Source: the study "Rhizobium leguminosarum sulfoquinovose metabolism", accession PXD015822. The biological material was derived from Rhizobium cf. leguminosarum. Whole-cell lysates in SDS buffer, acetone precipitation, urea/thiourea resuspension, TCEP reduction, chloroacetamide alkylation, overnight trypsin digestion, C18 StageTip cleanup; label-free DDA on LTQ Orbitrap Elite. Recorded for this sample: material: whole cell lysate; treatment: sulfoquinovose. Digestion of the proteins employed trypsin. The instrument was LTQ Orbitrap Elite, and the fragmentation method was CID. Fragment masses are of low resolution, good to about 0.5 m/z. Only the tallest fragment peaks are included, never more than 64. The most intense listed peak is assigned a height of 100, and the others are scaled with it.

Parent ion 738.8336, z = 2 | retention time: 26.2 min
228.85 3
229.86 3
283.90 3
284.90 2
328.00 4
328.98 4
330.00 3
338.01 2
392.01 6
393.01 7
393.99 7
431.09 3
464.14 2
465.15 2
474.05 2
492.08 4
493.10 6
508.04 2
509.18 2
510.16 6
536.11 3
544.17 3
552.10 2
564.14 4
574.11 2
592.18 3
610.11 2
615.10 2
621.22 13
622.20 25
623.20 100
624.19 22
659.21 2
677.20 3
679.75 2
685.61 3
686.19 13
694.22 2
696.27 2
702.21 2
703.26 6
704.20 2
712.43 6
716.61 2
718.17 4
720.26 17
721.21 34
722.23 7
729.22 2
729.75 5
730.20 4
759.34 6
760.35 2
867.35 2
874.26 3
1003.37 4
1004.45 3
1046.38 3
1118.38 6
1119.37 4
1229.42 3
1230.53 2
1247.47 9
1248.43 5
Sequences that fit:
* TQEDEDSQLFHK (confidence 99%)
Modified residues: none
Formula: C62H93N17O25
Theoretical neutral mass: 1475.6529 Da
Precursor mass error: -0.1 ppm
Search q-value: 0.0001
Precursor neutral mass: 1475.653 Da
Marked peaks:
mz,ion
229.86,b2
283.90,y2
431.09,y3
544.17,y4
718.17,b6
729.75,p-H2O^2
759.34,y6
760.35,y6 iso1
874.26,y7
1003.37,y8
1004.45,y8 iso1
1046.38,b9
1118.38,y9
1119.37,y9 iso1
1229.42,y10-H2O
1247.47,y10
1248.43,y10 iso1